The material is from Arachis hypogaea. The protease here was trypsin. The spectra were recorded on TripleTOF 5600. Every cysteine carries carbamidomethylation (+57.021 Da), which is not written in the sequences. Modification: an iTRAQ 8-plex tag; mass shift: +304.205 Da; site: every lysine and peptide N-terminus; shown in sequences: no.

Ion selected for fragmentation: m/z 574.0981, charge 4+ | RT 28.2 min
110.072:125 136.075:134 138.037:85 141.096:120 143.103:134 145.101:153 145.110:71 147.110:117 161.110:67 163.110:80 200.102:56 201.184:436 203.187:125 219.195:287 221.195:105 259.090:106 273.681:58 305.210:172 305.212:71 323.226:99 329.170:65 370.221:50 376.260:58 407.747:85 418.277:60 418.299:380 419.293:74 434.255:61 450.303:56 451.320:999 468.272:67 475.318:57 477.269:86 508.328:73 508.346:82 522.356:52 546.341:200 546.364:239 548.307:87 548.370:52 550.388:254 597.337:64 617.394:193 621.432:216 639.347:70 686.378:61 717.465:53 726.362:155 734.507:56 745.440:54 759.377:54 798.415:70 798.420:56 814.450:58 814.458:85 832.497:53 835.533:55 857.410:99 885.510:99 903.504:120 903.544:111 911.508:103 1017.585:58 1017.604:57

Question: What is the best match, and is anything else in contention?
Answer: LQAQSALAGSGVATLAVK
Chance of being right: 99%

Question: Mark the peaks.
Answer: 451.320 y1 +K, 550.388 y2 +V, 621.432 y3 +A, 734.507 y4 +L, 418.277 y5²⁺ +T, 418.299 b1 +L, 546.364 b2 +Q, 617.394 b3 +A, 745.440 b4 +Q, 832.497 b5 +S, 903.504 b6 +A, 814.458 b5-H2O, 885.510 b6-H2O, 305.212 cleaved tag

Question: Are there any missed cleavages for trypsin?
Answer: None were missed.